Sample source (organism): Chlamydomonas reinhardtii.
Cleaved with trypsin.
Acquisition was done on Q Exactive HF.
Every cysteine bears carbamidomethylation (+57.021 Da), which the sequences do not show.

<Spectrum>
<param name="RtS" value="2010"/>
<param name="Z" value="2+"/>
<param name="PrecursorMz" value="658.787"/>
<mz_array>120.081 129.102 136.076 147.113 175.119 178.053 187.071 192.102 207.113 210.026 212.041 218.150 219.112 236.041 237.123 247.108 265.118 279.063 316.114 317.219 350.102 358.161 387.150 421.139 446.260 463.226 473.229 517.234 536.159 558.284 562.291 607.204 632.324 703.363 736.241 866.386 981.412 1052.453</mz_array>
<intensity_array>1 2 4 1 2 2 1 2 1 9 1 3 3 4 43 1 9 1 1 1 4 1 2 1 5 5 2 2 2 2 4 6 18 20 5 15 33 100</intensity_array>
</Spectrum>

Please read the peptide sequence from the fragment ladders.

Precursor at m/z 658.787 and 2+, hence neutral mass 1315.559 Da.

y ions: C-terminus first, starting mass water plus a proton (19.018):
y1 147.113: +128.095 = K
y2 218.150: +71.037 = A
y3 317.219: +99.069 = V
y4 446.260: +129.041 = E
y(n) 632.324: +186.064 = a gap, perhaps W, or A + D, or E + G
y(n) 703.363: +71.039 = A
y(n) 866.386: +163.023 = M(+31.99)
y(n) 981.412: +115.026 = D
y(n) 1052.453: +71.041 = A
The gap from the last y ion to the whole peptide (MH+) is 264.11, which corresponds to a gap, perhaps T + Y

Result: [264.11]ADM(diox)A[186.064]EVAK, incomplete where a mass is shown.

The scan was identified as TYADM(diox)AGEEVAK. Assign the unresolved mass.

- TY: calculated 264.111, observed 264.11
- GE: calculated 186.064, observed 186.064
The peptide's calculated mass is 1315.560 Da.

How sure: strong
Interpreted peaks:
| m/z | ion |
|---|---|
| 129.10 | y1-H2O |
| 136.08 | Imm-Y |
| 147.11 | y1 |
| 187.07 | int AD |
| 218.15 | y2 |
| 237.12 | a2 |
| 247.11 | b2-H2O |
| 265.12 | b2 |
| 279.06 | int DM(diox) |
| 316.11 | int GEE |
| 317.22 | y3 |
| 350.10 | int ADM(diox) |
| 358.16 | int EEV |
| 387.15 | int AGEE |
| 421.14 | int ADM(diox)A |
| 446.26 | y4 |
| 558.28 | y5-NH3 |
| 632.32 | y6 |
| 703.36 | y7 |
| 866.39 | y8 |
| 981.41 | y9 |
| 1052.45 | y10 |